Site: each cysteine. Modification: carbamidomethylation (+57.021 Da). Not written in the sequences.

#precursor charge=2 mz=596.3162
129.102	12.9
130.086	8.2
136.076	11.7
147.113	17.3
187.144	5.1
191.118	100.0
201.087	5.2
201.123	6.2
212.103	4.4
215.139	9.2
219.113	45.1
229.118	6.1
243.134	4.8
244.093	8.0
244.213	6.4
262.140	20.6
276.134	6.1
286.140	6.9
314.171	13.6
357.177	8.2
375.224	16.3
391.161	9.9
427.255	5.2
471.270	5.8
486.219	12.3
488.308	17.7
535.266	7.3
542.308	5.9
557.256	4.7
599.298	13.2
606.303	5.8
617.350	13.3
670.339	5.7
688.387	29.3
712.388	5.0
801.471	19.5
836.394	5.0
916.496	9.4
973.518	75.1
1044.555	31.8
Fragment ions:
y1-18: 129.102
y1-17: 130.086
y1: 147.113
a2: 191.118
internal-AE: 201.087
internal-DL-28: 201.123
internal-EL-28: 215.139
b2: 219.113
internal-DL: 229.118
internal-EL: 243.134
internal-AGD: 244.093
y2: 262.140
b3: 276.134
internal-GDL: 286.140
internal-LAE: 314.171
internal-AGDL: 357.177
y3: 375.224
b4: 391.161
internal-LAEL: 427.255
y4: 488.308
y5: 617.350
y6: 688.387
y7: 801.471
y8: 916.496
y9: 973.518
y10: 1044.555
Putative IDs:
1. FAGDLAELLDK [99%]
Modifications: none
Calculated mass: 1190.6183 Da
Precursor error: -0.4 ppm
Explained intensity: 84%
Bonds covered: 10 of 10
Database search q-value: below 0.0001
Source protein: Variant sh3 domain containing protein (EHI_110690, C4LUB6)
Protein positions: 24-34
Order not fixed by the main ion series: none

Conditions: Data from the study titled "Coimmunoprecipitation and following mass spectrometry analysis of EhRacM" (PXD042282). The sample was taken from Entamoeba histolytica HM-1:IMSS. Proteolysis: trypsin. The mass spectrometer used for acquisition was Orbitrap Fusion Lumos.